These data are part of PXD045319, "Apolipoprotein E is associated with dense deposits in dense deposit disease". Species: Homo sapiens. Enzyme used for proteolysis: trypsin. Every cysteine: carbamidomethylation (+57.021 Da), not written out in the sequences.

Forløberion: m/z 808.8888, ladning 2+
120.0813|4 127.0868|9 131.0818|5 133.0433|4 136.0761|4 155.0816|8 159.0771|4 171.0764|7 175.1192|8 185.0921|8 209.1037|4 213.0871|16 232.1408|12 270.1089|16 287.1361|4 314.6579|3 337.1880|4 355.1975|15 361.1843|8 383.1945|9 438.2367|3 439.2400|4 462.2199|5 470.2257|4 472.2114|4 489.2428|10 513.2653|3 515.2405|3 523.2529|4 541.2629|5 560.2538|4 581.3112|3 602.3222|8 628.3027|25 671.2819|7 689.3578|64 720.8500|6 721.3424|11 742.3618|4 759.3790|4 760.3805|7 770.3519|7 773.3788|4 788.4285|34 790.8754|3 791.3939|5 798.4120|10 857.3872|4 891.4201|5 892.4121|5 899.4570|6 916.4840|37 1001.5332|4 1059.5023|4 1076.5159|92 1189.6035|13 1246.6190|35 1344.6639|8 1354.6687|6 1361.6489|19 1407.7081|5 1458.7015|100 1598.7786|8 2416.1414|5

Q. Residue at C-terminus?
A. R, arginine.

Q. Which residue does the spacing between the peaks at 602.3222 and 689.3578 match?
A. The spacing of 87.0356 matches serine (S), whose residue mass is 87.0320.

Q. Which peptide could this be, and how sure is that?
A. ASPDGLCQVSLQQ(deam)GR
How sure: secure

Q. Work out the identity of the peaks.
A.
131.0818: a2
133.0433: imm(C(cam))
159.0771: b2
175.1192: y1
185.0921: int. SP
213.0871: int. PD
232.1408: y2
270.1089: int. PDG
361.1843: y3
383.1945: int. PDGL
472.2114: y4-NH3
489.2428: y4
513.2653: a6
523.2529: b6-H2O
541.2629: b6
602.3222: y5
671.2819: int. PDGLCQ
689.3578: y6
720.8500: y13-H2O(2+)
721.3424: y13-NH3(2+)
773.3788: y14(2+)
788.4285: y7
899.4570: y8-NH3
916.4840: y8
1076.5159: y9
1189.6035: y10
1246.6190: y11
1361.6489: y12
1458.7015: y13

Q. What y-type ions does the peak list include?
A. y1, y2, y3, y4, y5, y6, y7, y8, y9, y10, y11, y12, y13 and y14.

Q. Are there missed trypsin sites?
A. It has none.

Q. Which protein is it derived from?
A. Laminin subunit alpha-5 (LAMA5, O15230), residues 3166 to 3180.